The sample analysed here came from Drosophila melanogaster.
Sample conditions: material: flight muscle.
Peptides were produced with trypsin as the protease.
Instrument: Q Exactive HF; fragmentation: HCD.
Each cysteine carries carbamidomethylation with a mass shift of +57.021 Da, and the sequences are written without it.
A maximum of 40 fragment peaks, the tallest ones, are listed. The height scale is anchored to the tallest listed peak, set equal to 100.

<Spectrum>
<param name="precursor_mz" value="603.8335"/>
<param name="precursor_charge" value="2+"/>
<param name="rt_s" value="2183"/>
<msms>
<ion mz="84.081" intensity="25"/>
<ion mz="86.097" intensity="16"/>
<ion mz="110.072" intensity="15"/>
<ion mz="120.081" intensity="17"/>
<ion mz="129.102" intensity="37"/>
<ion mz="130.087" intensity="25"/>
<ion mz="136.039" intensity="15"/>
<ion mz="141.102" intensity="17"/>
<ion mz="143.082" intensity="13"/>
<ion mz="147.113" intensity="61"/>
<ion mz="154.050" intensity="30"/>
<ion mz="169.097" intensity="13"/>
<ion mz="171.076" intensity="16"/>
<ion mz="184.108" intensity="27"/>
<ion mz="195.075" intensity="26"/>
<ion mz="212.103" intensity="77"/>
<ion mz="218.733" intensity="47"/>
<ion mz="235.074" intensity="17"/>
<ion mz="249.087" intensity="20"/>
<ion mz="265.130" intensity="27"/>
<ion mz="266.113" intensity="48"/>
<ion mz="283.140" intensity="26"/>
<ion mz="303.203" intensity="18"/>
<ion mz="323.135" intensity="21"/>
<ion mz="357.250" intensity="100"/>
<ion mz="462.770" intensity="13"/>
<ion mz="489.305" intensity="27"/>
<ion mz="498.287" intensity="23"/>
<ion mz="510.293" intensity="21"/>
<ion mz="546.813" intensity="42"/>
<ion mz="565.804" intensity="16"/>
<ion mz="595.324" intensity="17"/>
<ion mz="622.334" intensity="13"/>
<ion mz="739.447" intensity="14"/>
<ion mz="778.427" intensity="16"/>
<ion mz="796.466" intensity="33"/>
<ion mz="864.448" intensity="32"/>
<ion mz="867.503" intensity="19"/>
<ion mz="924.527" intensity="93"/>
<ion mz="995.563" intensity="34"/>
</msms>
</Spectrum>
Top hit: NPAGAGHLSVGVK - confident
Modifications: none
Calculated monoisotopic mass: 1205.6517 Da
Mass error: +0.6 ppm
Protein match: 10 kDa heat shock protein, mitochondrial (anon-WO0140519.48, Q9VFN5)
Position in protein: 54-66
Protein's organism: Drosophila melanogaster
Measured neutral mass: 1205.652 Da
Order taken from the database: H7-L8, S9-V10, G11-V12
Matched peaks: 924.527: y10, 212.103: b2, 147.113: y1, 266.113: b3-NH3, 546.813: y12 2+, 129.102: y1-H2O, 995.563: y11, 796.466: y8, 184.108: a2, 489.305: y5, 265.130: b3-H2O, 195.075: b2-NH3, 283.140: b3, 130.087: y1-NH3, 84.081: K-NH3 immonium, 498.287: y11 2+, 323.135: b4-NH3, 867.503: y9, 303.203: y3, 595.324: p-NH3 2+, 141.102: int(PA-CO), 86.097: L/I immonium, 110.072: H immonium, 739.447: y7, 462.770: y10 2+, 169.097: int(PA)